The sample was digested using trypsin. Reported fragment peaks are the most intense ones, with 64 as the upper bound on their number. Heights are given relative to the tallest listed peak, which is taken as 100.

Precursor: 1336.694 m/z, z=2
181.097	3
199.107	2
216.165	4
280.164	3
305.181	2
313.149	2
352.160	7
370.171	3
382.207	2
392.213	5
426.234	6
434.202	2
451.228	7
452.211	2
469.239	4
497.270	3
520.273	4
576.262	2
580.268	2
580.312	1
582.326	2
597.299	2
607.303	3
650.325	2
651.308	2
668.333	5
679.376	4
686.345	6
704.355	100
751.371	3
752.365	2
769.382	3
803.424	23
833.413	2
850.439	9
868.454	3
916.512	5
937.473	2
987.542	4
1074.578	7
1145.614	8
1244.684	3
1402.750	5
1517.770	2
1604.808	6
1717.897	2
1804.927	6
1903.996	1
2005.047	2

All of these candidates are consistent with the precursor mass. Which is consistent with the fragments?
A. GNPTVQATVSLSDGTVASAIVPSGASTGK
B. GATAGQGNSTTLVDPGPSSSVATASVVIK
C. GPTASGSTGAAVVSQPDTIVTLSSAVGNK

Which one? A, GNPTVQATVSLSDGTVASAIVPSGASTGK. The number of matched b and y ions is 24 for A, 0 for B and 0 for C.

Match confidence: 0.99
Marked peaks:
int. PT-H2O 181.097
int. PT 199.107
y3 305.181
int. NPT 313.149
b4-H2O 352.160
b4 370.171
y4 392.213
int. PTVQ 426.234
b5-H2O 451.228
b5-NH3 452.211
b5 469.239
int. PTVQA 497.270
y6 520.273
b6-NH3 580.268
b6 597.299
y7 607.303
b7-H2O 650.325
b7-NH3 651.308
b7 668.333
y8-H2O 686.345
y8 704.355
b8-H2O 751.371
b8 769.382
y9 803.424
b9-H2O 850.439
b9 868.454
y10 916.512
b10-H2O 937.473
y11 987.542
y12 1074.578
y13 1145.614
y14 1244.684
y16 1402.750
y17 1517.770
y18 1604.808
y19 1717.897
y20 1804.927
y21 1903.996
y22 2005.047